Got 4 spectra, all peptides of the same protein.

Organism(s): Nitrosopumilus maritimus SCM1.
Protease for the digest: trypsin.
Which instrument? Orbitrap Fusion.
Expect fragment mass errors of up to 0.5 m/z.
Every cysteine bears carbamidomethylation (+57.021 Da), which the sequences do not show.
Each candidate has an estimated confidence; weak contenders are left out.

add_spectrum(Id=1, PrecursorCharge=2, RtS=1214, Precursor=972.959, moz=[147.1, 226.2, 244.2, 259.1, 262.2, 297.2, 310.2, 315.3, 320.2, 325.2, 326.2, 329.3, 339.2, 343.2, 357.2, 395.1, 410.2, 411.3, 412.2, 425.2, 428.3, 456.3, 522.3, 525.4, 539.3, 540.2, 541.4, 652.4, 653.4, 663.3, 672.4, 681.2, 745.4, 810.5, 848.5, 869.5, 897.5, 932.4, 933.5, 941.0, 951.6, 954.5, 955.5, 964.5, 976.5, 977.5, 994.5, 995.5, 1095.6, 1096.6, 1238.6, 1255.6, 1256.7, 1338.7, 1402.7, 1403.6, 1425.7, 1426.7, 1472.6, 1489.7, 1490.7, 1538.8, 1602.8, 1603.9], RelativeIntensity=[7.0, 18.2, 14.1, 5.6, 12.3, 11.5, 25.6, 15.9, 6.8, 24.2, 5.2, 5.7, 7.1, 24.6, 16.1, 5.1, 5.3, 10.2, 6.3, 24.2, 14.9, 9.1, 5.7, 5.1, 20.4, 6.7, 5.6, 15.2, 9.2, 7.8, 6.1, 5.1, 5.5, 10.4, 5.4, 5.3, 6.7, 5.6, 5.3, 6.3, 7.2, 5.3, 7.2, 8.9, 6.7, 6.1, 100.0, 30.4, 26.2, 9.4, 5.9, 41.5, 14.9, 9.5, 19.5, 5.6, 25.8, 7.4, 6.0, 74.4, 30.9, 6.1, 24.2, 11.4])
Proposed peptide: VGSVISM[Oxidation]CTPSGTLNYDK (firm)
Interpreted peaks:
* 994.5 = y9
* 1489.7 = y13
* 1255.6 = y11
* 1490.7 = y13 M+1
* 995.5 = y9 M+1
* 1095.6 = y10
* 343.2 = b4
* 325.2 = b4-H2O
* 425.2 = y3
* 1602.8 = y14
* 539.3 = y4
* 1402.7 = y12
* 226.2 = b3-H2O
* 315.3 = a4
* 652.4 = y5
* 428.3 = a5
* 1256.7 = y11 M+1
* 244.2 = b3
* 262.2 = y2
* 1603.9 = y14 M+1
* 810.5 = y7
* 1096.6 = y10 M+1
* 456.3 = b5
* 951.6 = b9
* 147.1 = y1
* 976.5 = y9-H2O
* 540.2 = y4 M+1
* 897.5 = y8
* 672.4 = b7-H2O
* 1472.6 = y13-NH3
* 1238.6 = y11-NH3
* 522.3 = y4-NH3
* 1403.6 = y12 M+1
* 745.4 = y13²⁺
* 525.4 = b6-H2O

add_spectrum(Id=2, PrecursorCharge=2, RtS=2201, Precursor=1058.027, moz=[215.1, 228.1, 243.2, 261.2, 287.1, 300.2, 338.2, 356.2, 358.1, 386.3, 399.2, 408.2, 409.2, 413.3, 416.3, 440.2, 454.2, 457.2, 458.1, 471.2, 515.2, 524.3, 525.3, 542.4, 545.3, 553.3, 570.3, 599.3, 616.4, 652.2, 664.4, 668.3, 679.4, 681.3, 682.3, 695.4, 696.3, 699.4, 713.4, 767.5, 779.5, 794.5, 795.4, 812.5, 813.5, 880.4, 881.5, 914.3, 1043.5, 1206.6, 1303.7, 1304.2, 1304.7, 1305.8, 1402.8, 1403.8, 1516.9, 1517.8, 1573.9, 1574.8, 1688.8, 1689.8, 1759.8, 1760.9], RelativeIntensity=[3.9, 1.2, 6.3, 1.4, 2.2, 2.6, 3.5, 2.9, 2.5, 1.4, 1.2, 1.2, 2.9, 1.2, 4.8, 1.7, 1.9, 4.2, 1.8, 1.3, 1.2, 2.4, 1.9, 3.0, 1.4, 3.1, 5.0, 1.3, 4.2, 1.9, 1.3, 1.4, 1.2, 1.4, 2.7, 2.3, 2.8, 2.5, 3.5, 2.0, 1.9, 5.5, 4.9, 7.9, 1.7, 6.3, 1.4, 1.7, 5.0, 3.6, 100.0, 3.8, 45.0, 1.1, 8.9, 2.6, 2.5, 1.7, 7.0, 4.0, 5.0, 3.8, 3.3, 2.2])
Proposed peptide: EILADGNVPYYTYAEGAIR (firm)
Interpreted peaks:
* 1303.7 = y11
* 1402.8 = y12
* 812.5 = b8
* 1573.9 = y14
* 880.4 = y8
* 243.2 = b2
* 794.5 = b8-H2O
* 1043.5 = y9
* 1688.8 = y15
* 416.3 = y4
* 616.4 = y6
* 1574.8 = y14 M+1
* 215.1 = a2
* 1689.8 = y15 M+1
* 1206.6 = y10
* 713.4 = b7
* 338.2 = b3-H2O
* 1759.8 = y16
* 542.4 = b5
* 409.2 = b4-H2O
* 356.2 = b3
* 696.3 = b7-NH3
* 1403.8 = y12 M+1
* 1516.9 = y13
* 524.3 = b5-H2O
* 695.4 = b7-H2O
* 1760.9 = y16 M+1
* 779.5 = y7
* 813.5 = b8 M+1
* 1517.8 = y13 M+1
* 545.3 = y5

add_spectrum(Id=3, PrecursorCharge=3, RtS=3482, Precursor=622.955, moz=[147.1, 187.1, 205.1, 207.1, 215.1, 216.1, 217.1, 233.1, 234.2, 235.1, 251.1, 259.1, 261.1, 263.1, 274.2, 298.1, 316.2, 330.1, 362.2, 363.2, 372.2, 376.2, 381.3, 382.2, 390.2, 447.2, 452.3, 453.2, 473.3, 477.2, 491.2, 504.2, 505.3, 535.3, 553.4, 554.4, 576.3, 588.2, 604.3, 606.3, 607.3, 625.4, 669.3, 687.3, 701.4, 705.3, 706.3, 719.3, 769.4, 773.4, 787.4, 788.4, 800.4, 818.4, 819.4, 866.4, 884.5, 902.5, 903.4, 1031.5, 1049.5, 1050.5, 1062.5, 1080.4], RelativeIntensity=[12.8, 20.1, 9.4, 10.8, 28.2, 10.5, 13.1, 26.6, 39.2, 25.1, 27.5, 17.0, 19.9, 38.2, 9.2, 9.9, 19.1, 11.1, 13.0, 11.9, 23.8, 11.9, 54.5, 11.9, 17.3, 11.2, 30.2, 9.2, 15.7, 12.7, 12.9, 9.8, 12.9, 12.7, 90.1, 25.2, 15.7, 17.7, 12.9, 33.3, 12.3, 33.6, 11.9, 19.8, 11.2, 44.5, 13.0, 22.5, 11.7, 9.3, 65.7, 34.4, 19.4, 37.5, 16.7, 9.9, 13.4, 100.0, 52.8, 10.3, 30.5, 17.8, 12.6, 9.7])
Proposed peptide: VDTMEELFDYATAFSK (firm)
Interpreted peaks:
* 902.5 = y8
* 553.4 = y5
* 787.4 = y7
* 381.3 = y3
* 903.4 = y8 M+1
* 705.3 = b6
* 234.2 = y2
* 818.4 = b7
* 788.4 = y7 M+1
* 1049.5 = y9
* 452.3 = y4
* 215.1 = b2
* 554.4 = y5 M+1
* 187.1 = a2
* 687.3 = b6-H2O
* 800.4 = b7-H2O
* 316.2 = b3
* 1050.5 = y9 M+1
* 819.4 = b7 M+1
* 576.3 = b5
* 884.5 = y15²⁺ or y8-H2O
* 706.3 = b6 M+1
* 147.1 = y1
* 535.3 = y5-H2O
* 1062.5 = b9-H2O
* 382.2 = y3 M+1
* 769.4 = y7-H2O
* 447.2 = b4
* 1031.5 = y9-H2O
* 298.1 = b3-H2O
* 1080.4 = b9
* 453.2 = y4 M+1

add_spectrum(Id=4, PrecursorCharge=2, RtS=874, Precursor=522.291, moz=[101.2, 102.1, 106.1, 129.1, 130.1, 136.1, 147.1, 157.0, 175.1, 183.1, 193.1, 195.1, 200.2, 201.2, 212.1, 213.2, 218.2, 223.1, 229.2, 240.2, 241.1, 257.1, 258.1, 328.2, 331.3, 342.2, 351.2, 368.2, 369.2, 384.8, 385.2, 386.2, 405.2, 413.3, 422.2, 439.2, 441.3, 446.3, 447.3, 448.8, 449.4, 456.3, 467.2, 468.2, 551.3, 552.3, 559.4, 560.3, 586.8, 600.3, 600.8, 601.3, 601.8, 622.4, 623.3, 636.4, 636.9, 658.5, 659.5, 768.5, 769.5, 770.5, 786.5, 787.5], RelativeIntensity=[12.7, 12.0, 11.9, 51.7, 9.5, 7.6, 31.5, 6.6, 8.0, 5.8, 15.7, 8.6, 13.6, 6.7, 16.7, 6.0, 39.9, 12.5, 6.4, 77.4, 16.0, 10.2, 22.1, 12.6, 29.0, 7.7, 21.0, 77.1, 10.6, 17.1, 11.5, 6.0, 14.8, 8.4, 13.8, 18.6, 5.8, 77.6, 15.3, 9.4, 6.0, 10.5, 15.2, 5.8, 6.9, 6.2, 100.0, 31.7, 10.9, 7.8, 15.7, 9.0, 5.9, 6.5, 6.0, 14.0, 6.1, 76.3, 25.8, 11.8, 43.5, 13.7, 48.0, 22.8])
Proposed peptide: EQQVIDIAK (firm)
Interpreted peaks:
* 559.4 = y5
* 446.3 = y4
* 240.2 = b2-H2O
* 368.2 = b3-H2O
* 658.5 = y6
* 129.1 = y1-H2O
* 786.5 = y7
* 769.5 = y7-NH3
* 218.2 = y2
* 560.3 = y5 M+1
* 147.1 = y1
* 331.3 = y3
* 659.5 = y6 M+1
* 787.5 = y7 M+1
* 258.1 = b2
* 447.3 = y4 M+1
* 467.2 = b4-H2O
* 770.5 = y7-NH3 M+1
* 200.2 = y2-H2O
* 768.5 = y7-H2O
* 386.2 = b3

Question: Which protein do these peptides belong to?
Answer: 4-hydroxybutyrate--CoA ligase [ADP-forming] (Nmar_0206, A9A1Y1).

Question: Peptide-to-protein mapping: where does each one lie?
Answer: EQQVIDIAK (111-119), VDTMEELFDYATAFSK (279-294), VGSVISMCTPSGTLNYDK (375-392), EILADGNVPYYTYAEGAIR (423-441).

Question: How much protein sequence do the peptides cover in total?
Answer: Residue count: 62 covered of 698 total (9%).